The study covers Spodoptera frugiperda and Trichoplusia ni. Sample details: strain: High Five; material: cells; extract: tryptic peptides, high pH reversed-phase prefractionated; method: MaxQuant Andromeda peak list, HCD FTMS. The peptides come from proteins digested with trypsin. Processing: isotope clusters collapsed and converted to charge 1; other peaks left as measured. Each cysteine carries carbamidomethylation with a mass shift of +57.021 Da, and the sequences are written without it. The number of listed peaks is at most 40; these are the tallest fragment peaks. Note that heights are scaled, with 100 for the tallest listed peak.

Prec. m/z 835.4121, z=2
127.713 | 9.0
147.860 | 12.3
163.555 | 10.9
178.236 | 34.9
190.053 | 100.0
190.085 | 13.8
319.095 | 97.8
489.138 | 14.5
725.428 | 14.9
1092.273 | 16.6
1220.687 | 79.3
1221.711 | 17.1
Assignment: (ac)-M(ox)EMPANTIYSLITK (prob. 60%)
Measured neutral mass: 1668.810 Da
Ions assigned: 1220.687 y11, 190.053 b1 +(ac)-M(ox), 319.095 b2 +E